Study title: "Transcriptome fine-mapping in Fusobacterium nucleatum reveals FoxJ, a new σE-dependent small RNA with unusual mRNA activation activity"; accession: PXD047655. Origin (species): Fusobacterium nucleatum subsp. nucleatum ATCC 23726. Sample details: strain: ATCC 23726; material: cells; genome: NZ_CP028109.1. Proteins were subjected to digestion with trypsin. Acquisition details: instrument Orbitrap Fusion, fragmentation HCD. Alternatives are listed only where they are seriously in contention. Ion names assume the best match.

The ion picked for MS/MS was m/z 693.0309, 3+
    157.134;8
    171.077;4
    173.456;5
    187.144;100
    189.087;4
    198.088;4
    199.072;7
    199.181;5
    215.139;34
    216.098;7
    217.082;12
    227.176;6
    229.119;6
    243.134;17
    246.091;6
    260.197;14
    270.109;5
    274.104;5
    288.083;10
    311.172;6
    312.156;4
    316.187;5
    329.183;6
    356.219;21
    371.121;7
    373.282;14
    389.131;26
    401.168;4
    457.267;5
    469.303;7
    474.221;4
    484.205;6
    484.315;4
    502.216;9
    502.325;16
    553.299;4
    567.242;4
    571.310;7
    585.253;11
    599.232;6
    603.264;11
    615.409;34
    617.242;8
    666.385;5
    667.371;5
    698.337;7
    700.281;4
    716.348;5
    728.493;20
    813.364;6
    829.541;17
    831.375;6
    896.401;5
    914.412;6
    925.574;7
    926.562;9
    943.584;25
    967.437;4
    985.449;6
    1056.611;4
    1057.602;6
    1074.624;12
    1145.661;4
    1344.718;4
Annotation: 260.197: y2+ +IK, 373.282: y3+ +L, 187.144: y3++, 502.325: y4+ +E, 615.409: y5+ +L, 728.493: y6+ +I, 829.541: y7+ +T, 943.584: y8+ +N, 1074.624: y9+ +M, 1145.661: y10+ +A, 215.139: b2+ +TL, 316.187: b3+ +T, 603.264: b6+ +DGD, 716.348: b7+ +I, 831.375: b8+ +D, 484.315: y4-H2O+, 925.574: y8-H2O+, 926.562: y8-NH3+, 1056.611: y9-H2O+, 1057.602: y9-NH3+, 1344.718: y12-NH3+, 585.253: b6-H2O+, 698.337: b7-H2O+, 813.364: b8-H2O+, 914.412: b9-H2O+, 985.449: b10-H2O+, 189.087: int TD-CO, 198.088: int NT-H2O, 199.072: int TD-H2O, 199.181: int IL-CO, 216.098: int NT, 217.082: int TD, 227.176: int IL, 229.119: int DI, 243.134: int LE, 246.091: int MN, 274.104: int TDG, 288.083: int DGD, 311.172: int NTI-H2O, 329.183: int NTI, 356.219: int ILE, 389.131: int TDGD, 401.168: int DGDI, 457.267: int TILE, 469.303: int ILEL
Likeliest peptide: TLTDGDIDTAMNTILELIK (confidence 99%)
Formula: C89H153N21O33S | Precursor mass error: +2.3 ppm | Intensity explained: 84% | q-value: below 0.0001 | Taxon: Fusobacterium nucleatum | Observed mass: 2076.071 Da | Residues the ladder does not order: T1-L2, D4-D6, I18-K19